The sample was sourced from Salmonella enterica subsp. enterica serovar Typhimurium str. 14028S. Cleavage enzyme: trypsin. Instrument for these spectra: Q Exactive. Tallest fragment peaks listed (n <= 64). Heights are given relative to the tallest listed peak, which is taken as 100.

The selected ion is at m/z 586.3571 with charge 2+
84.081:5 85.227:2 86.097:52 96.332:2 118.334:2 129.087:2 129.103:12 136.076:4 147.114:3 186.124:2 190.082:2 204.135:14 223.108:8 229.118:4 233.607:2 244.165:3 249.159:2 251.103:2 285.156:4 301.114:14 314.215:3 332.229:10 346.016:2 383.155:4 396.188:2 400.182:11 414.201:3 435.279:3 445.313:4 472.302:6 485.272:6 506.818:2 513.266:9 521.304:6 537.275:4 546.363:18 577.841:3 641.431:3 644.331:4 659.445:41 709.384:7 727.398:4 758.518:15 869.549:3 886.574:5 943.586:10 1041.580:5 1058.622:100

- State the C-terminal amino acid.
  K = lysine.

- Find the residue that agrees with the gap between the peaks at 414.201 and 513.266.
  Observed 99.065, residue mass 99.068, matched to valine (V).

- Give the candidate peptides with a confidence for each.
  #1 IN[Deamidated]GQVITIKGK (prob. 99%)

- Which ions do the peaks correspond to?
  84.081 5 immonium K-NH3
85.227 2 ?
86.097 52 immonium L/I
96.332 2 ?
118.334 2 ?
129.087 2 ?
129.103 12 y1-H2O
136.076 4 ?
147.114 3 y1
186.124 2 y2-H2O
190.082 2 ?
204.135 14 y2
223.108 8 ?
229.118 4 b2
233.607 2 ?
244.165 3 ?
249.159 2 ?
251.103 2 ?
285.156 4 GQV internal
301.114 14 N[Deamidated]GQ internal
314.215 3 ?
332.229 10 y3
346.016 2 ?
383.155 4 ?
396.188 2 b4-H2O
400.182 11 N[Deamidated]GQV internal
414.201 3 b4
435.279 3 y8-NH3++
445.313 4 y4
472.302 6 y9++
485.272 6 a5
506.818 2 ?
513.266 9 b5
521.304 6 y10-NH3++
537.275 4 ?
546.363 18 y5
577.841 3 prec-NH3++
641.431 3 y6-H2O
644.331 4 ?
659.445 41 y6
709.384 7 b7-H2O
727.398 4 b7
758.518 15 y7
869.549 3 y8-NH3
886.574 5 y8
943.586 10 y9
1041.580 5 ?
1058.622 100 y10

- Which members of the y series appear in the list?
  y1, y2, y3, y4, y5, y6, y7, y8, y9 and y10.

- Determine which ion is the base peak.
  At m/z 1058.622: y10, corresponding to the last 10 residues (NGQVITIKGK), charge 1+.